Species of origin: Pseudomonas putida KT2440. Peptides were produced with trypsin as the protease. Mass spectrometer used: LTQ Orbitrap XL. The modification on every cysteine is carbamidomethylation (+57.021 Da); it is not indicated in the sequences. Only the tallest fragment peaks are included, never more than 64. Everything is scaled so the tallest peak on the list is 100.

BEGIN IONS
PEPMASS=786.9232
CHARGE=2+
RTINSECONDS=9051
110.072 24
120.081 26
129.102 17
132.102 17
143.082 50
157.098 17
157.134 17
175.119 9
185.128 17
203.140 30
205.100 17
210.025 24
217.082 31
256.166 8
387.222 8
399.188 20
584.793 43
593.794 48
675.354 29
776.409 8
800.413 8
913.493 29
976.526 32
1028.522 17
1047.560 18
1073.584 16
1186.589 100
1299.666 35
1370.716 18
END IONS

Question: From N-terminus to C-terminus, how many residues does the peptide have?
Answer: Number of residues: 15.

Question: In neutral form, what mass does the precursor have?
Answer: (m/z − 1.00728) × 2 = 1571.832 Da.

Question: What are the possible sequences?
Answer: VMRPSQTLN[Deamidated]SAIAAL
P(correct): 99%

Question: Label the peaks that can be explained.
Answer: 132.102 = y1; 143.082 = int. AA; 185.128 = y2-18; 203.140 = y2; 256.166 = y3-18; 387.222 = b3; 584.793 = b11-18^2+; 593.794 = b11^2+; 800.413 = b7; 913.493 = b8; 1028.522 = b9; 1186.589 = b11; 1299.666 = b12; 1370.716 = b13

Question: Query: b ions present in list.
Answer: b3, b7, b8, b9, b11, b12 and b13.

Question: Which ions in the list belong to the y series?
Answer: y1 and y2.

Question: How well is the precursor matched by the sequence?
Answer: Theoretical m/z = 786.9243, thus error = -1.4 ppm.

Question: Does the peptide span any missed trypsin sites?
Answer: None were missed.